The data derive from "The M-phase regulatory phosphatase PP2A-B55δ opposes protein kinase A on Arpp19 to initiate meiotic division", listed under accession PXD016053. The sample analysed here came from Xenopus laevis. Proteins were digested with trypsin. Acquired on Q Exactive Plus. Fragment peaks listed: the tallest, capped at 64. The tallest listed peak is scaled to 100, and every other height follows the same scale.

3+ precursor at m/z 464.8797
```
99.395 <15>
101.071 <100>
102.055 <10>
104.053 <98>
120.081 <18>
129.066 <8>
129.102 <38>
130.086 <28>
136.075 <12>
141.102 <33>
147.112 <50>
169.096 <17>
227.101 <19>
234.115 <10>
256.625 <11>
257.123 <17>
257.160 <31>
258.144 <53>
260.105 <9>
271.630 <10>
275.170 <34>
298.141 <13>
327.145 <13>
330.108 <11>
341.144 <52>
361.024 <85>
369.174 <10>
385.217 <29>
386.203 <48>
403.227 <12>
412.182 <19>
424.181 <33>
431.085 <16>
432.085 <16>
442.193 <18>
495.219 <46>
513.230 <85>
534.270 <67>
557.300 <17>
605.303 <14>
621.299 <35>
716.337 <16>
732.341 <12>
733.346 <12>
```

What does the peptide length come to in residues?
It has 12 residues.

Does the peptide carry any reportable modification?
Yes. Mods: oxidation on M6.

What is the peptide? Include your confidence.
APENTM[Oxidation]QAMQQK, high

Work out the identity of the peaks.
101.071 immonium Q; 104.053 immonium M; 513.230 b5; 534.270 y4; 258.144 y2-NH3; 341.144 internal-PEN; 147.112 y1; 386.203 y3-NH3; 495.219 b5-H2O; 129.102 y1-H2O; 275.170 y2; 141.102 a2; 257.160 y2-H2O; 385.217 y3-H2O; 130.086 y1-NH3; 412.182 b4; 227.101 internal-PE; 442.193 internal-PENT; 169.096 b2; 257.123 internal-QQ; 716.337 y6-NH3; 605.303 y5; 298.141 b3; 403.227 y3; 102.055 immonium E; 260.105 internal-MQ